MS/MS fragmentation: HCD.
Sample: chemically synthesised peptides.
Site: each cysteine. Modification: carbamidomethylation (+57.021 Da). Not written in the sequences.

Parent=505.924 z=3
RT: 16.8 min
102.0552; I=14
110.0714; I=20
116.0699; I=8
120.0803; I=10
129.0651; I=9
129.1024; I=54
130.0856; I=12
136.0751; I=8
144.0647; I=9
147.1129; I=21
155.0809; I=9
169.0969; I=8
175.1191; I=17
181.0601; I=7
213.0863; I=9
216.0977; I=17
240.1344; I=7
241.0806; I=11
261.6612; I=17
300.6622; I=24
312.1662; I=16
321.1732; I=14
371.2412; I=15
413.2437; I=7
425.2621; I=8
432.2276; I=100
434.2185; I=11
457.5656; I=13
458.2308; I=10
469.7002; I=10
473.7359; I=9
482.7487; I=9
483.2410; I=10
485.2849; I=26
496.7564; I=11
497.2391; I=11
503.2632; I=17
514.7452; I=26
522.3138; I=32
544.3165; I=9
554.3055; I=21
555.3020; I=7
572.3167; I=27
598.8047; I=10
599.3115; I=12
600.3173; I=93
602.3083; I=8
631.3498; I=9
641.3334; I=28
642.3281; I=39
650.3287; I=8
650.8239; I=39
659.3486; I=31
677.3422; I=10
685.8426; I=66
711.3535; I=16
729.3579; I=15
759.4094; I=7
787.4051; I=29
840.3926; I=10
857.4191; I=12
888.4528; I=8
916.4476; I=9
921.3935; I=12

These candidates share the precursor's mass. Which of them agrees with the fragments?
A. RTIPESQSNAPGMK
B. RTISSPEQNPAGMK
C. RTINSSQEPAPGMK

C. Matched b and y ion counts: 4 for A, 3 for B and 13 for C.

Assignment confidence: near certain
Matched peaks: 102.0552 = immonium E, 129.1024 = y1-H2O, 130.0856 = y1-NH3, 147.1129 = y1, 155.0809 = internal PG, 169.0969 = internal PA, 216.0977 = internal SQ, 300.6622 = y6++, 321.1732 = b6-H2O++, 371.2412 = b3, 432.2276 = y4, 485.2849 = b4, 503.2632 = y5, 544.3165 = a5, 554.3055 = b5-H2O, 572.3167 = b5, 600.3173 = y6, 631.3498 = a6, 641.3334 = b6-H2O, 659.3486 = b6, 711.3535 = y7-H2O, 729.3579 = y7, 759.4094 = a7, 787.4051 = b7, 840.3926 = y8-NH3, 857.4191 = y8, 888.4528 = a8, 916.4476 = b8